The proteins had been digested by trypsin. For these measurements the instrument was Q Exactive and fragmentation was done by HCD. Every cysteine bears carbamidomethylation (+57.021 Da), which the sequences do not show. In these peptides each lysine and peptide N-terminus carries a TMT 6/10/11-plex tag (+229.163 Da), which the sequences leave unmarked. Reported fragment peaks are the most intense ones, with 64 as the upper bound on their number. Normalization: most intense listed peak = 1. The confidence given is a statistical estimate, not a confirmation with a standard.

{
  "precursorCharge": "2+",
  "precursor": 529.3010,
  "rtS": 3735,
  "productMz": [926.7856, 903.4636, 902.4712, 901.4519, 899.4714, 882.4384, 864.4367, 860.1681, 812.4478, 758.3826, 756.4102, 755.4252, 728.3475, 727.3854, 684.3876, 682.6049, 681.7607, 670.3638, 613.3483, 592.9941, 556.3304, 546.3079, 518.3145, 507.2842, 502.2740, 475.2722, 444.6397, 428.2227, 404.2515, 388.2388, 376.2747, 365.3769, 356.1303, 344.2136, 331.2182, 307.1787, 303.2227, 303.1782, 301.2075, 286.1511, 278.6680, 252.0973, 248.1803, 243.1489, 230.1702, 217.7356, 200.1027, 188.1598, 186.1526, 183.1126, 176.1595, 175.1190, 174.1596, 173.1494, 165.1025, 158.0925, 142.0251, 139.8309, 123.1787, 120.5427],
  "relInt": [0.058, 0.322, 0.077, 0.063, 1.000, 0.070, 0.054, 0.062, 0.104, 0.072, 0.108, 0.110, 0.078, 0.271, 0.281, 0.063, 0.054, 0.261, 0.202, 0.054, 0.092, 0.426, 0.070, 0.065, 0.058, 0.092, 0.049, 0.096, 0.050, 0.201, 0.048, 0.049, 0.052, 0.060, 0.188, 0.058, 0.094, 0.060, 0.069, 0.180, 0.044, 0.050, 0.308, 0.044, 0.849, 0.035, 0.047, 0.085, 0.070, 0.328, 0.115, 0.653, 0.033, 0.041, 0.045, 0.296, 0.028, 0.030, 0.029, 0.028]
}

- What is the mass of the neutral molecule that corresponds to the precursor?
  The value is 1056.587 Da, the product of (m/z − 1.00728) and 2.

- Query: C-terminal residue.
  That is arginine (R).

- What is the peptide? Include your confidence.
  TGPAGAAGAR, probability 99%

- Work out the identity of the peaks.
  intact tag 230.1702, y1 175.1190, y1-NH3 158.0925, b6 684.3876, y9 727.3854, y8 670.3638, b5 613.3483, b2 388.2388, b1 331.2182, y3-NH3 286.1511, b7 755.4252, b8 812.4478, y5-NH3 428.2227, a1 303.2227, b4 556.3304, y3 303.1782, y6 502.2740, AGA internal 200.1027

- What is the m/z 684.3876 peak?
  The ion b6 accounts for m/z 684.3876: the first 6 residues (TGPAGA), charge 1+.

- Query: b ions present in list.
  b1, b2, b4, b5, b6, b7 and b8.

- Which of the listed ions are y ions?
  y1, y3, y6, y8 and y9.